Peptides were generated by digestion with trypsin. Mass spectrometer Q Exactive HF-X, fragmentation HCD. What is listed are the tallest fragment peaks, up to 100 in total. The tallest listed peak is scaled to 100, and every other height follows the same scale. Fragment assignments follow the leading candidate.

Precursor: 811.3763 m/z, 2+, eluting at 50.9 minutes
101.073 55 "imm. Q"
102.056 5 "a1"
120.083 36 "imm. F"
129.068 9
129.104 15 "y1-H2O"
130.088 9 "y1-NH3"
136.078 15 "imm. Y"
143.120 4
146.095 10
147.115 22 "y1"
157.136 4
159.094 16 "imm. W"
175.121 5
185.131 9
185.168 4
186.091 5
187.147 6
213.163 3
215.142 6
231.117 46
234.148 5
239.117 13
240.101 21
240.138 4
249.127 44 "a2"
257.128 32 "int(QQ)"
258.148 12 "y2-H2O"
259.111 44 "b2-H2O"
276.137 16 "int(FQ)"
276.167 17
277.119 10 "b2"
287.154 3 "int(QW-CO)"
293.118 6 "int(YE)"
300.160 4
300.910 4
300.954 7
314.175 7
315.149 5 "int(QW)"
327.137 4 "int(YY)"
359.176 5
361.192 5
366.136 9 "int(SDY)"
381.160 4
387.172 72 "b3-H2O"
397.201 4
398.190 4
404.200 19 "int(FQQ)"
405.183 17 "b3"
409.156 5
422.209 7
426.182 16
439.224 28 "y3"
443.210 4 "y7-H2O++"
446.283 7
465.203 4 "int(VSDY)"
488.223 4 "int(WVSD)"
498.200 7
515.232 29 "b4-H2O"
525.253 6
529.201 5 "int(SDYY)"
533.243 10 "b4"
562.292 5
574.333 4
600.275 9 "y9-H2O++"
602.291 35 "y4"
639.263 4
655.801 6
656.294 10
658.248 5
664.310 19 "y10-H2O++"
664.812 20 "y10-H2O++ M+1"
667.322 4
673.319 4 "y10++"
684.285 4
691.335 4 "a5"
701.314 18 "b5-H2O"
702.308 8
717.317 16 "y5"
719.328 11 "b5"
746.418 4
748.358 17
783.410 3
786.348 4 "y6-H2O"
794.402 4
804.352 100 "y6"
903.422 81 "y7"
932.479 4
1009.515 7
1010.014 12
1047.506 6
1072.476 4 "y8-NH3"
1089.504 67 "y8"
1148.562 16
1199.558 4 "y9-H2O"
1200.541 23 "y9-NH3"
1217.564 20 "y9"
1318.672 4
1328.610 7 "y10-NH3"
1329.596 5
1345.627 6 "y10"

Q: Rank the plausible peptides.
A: EFQQWVSDYYEK
Reliability: 99%